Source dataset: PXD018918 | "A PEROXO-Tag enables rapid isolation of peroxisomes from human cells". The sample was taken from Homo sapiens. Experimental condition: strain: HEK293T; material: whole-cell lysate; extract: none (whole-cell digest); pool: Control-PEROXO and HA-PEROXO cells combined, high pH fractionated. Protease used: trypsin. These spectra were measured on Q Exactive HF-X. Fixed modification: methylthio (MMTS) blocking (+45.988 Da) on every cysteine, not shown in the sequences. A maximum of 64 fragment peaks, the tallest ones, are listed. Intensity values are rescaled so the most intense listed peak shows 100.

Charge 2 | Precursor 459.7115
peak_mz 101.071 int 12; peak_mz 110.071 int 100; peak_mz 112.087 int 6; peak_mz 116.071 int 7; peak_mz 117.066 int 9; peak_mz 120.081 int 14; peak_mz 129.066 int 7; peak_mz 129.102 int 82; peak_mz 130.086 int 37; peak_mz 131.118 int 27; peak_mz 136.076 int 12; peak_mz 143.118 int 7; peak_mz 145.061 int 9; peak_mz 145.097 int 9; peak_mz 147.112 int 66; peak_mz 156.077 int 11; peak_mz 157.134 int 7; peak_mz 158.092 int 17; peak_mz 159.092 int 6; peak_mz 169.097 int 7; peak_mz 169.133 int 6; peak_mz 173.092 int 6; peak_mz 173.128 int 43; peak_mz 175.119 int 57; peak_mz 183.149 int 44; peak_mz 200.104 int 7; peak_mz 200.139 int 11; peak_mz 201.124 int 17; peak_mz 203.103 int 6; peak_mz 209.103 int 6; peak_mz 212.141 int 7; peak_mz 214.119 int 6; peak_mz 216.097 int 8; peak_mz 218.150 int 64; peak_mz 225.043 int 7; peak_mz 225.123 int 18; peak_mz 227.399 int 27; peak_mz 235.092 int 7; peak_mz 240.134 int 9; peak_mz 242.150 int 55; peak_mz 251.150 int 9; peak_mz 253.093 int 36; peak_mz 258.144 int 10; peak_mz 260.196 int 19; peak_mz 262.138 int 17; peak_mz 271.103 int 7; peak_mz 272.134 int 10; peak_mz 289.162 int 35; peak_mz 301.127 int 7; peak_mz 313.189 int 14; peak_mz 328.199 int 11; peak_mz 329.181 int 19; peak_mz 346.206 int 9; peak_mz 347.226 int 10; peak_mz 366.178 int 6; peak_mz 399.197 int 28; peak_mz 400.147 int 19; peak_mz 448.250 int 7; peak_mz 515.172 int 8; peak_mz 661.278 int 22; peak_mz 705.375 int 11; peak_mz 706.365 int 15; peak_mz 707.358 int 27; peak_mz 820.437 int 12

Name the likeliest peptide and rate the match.
1. GSICLHDK	98%

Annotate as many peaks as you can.
110.07 -> imm H | 117.07 -> a2 | 129.10 -> y1-H2O | 130.09 -> y1-NH3 | 145.06 -> b2 | 147.11 -> y1 | 240.13 -> b3-H2O | 258.14 -> b3 | 262.14 -> y2 | 366.18 -> LHD internal | 399.20 -> y3 | 400.15 -> CLH internal | 515.17 -> CLHD internal | 661.28 -> y5

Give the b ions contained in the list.
b2 and b3.

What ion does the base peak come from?
m/z 110.071: imm H, the immonium ion of histidine.

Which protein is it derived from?
Acyl-coenzyme A thioesterase MBLAC2 (MBLAC2, Q68D91), residues 173 to 180.

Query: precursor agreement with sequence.
The theoretical value, m/z 459.7122, yields a relative error of -1.6 ppm.